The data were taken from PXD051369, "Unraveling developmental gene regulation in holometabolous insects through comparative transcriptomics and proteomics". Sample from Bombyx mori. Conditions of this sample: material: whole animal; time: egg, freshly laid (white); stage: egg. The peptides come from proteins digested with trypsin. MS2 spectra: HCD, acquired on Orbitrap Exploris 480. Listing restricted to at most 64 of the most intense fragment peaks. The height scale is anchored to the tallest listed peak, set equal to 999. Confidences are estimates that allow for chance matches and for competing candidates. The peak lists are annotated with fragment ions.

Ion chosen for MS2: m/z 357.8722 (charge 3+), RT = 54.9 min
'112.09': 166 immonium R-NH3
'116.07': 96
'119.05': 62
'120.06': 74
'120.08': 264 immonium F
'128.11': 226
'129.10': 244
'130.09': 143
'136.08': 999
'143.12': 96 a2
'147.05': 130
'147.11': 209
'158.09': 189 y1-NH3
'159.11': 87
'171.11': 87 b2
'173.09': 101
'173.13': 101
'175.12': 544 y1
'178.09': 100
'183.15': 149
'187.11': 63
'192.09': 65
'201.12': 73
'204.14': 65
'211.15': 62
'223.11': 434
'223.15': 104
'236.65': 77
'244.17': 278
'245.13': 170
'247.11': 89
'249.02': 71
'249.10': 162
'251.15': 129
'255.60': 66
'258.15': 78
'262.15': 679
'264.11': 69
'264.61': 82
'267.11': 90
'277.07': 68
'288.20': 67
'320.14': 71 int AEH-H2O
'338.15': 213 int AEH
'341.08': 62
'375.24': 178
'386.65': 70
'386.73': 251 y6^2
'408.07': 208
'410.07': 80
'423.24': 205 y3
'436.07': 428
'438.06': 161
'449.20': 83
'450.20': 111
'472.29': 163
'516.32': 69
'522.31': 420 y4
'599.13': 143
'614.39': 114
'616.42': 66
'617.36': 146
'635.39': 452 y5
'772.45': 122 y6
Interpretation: VAEHLVTFR (0.99)
PTMs: none
Elemental formula: C49H78N14O13
Monoisotopic mass: 1070.5873 Da
Mass error: +7.0 ppm
Explained intensity: 28%
Bonds covered: 6 of 8
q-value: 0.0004